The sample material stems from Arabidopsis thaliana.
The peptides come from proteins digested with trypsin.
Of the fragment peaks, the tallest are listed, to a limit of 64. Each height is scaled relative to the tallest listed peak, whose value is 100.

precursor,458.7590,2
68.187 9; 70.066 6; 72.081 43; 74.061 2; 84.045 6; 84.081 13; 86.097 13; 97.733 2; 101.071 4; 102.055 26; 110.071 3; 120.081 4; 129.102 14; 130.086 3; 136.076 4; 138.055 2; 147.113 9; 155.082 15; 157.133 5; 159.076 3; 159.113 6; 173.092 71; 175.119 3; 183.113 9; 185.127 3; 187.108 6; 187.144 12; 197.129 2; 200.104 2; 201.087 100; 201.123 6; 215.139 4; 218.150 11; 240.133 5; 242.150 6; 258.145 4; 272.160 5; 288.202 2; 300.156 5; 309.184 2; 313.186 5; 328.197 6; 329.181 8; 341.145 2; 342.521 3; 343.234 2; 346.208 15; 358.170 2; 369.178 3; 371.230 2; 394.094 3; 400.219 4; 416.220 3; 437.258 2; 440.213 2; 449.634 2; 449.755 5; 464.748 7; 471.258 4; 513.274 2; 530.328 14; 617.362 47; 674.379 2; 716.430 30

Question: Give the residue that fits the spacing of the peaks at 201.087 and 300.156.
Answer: The distance between the peaks is 99.069, which fits the residue mass of valine (V), 99.068.

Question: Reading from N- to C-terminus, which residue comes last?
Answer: Lysine, K.

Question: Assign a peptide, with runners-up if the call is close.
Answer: AEVSAIQAK (confident, 99%)

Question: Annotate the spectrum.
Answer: 201.087 -> b2 | 173.092 -> a2 | 617.362 -> y6 | 72.081 -> immonium V | 716.430 -> y7 | 102.055 -> immonium E | 346.208 -> y3 | 530.328 -> y5 | 129.102 -> y1-H2O | 86.097 -> immonium L/I | 84.081 -> immonium K-NH3 | 218.150 -> y2 | 147.113 -> y1 | 329.181 -> y3-NH3 | 328.197 -> y3-H2O | 242.150 -> int(IQ) | 159.113 -> int(VS-CO) | 187.108 -> int(VS) | 84.045 -> immonium E-H2O | 201.123 -> y2-NH3 | 272.160 -> a3 | 449.755 -> prec-H2O 2+ | 240.133 -> int(VSA-H2O) | 300.156 -> b3 | 157.133 -> int(AI-CO) | 313.186 -> int(AIQ) | 400.219 -> int(SAIQ) | 101.071 -> immonium Q | 258.145 -> int(VSA) | 130.086 -> y1-NH3 | 159.076 -> int(SA) | 369.178 -> b4-H2O | 185.127 -> int(AI) | 371.230 -> int(VSAI) | 200.104 -> int(QA) | 440.213 -> b5-H2O | 309.184 -> y6 2+

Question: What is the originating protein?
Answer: Chaperone protein ClpC1, chloroplastic (CLPC1, Q9FI56), residues 545 to 553.